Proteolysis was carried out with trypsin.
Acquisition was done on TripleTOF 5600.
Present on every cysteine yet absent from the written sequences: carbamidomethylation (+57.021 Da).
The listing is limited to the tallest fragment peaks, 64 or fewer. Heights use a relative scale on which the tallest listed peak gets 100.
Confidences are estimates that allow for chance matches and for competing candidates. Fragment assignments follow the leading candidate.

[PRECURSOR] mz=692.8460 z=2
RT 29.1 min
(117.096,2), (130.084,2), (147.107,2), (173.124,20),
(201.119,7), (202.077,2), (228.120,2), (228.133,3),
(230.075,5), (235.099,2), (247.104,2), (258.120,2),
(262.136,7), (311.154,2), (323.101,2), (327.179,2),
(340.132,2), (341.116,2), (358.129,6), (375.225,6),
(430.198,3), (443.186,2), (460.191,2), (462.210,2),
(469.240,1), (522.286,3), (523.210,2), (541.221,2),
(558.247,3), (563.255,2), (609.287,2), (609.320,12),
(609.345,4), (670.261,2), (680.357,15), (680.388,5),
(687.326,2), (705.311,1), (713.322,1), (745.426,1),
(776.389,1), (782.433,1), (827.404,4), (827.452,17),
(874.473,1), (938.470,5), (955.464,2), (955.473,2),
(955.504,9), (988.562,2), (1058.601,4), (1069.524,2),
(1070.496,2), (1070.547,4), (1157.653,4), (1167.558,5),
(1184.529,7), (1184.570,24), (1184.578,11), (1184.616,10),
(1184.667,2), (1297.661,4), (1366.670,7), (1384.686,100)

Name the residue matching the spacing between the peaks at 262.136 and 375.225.
A gap of 113.089 fits leucine or isoleucine (L/I), residue mass 113.084.

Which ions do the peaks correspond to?
262.14 [y2 +DK], 375.23 [y3 +I], 522.29 [y4 +F], 609.32 [y5 +S], 680.36 [y6 +A], 955.50 [y8 +KF], 1070.55 [y9 +D], 1184.58 [y10 +N], 1297.66 [y11 +L], 201.12 [b2 +SL], 430.20 [b4 +ND], 776.39 [b7 +KFA], 130.08 [y1-NH3], 1167.56 [y10-NH3], 173.12 [a2]

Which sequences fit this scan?
SLNDKFASFIDK
Assignment confidence: 0.90

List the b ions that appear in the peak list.
b2, b4 and b7.

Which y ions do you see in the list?
y2, y3, y4, y5, y6, y8, y9, y10 and y11.

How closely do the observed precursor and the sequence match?
Compared with the calculated m/z (692.8590), the error amounts to -18.8 ppm.

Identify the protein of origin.
Keratin, type II cytoskeletal 1 (Krt1, P04104), residues 194 to 205.